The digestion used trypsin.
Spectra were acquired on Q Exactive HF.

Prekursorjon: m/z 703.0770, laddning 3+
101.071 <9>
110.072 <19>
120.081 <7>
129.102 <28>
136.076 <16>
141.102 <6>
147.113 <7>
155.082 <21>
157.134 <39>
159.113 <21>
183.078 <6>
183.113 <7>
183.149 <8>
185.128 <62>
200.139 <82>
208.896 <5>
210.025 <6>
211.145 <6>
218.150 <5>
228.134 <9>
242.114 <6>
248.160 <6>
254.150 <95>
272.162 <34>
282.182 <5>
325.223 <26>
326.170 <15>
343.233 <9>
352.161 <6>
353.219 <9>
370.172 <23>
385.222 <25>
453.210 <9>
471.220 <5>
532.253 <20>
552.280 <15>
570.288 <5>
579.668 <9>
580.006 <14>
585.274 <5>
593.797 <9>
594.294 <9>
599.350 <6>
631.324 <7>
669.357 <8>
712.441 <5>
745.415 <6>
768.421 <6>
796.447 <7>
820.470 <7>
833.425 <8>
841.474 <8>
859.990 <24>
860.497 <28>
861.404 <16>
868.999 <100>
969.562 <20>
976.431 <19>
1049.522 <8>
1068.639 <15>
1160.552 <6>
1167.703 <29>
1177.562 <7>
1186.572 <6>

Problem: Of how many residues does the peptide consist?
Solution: Length: 20 residues.

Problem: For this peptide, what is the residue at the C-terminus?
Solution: Lysine (K)

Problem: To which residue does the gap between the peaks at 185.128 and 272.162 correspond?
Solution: A residue mass of 87.032, that of serine (S), matches the observed gap of 87.034.

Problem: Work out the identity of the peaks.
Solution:
147.113,y1 +K
248.160,y2 +T
385.222,y3 +H
599.350,y5 +TI
712.441,y6 +I
841.474,y7 +E
969.562,y8 +K
1068.639,y9 +V
1167.703,y10 +V
820.470,y15^2
868.999,y16^2 +P
185.128,b2 +LA
272.162,b3 +S
129.102,y1-18
859.990,y16-18^2
254.150,b3-18
353.219,b4-18
796.447,b16-18^2
157.134,a2
155.082,int(PG)
242.114,int(PGS)
370.172,int(PGSQ)
471.220,int(PGSQT)
570.288,int(PGSQTV)
101.071,imm Q
110.072,imm H
860.497,y16-18^2 13C

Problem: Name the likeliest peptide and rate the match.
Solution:
1) LASVPGSQTVVVKEITIHTK, confident, 99%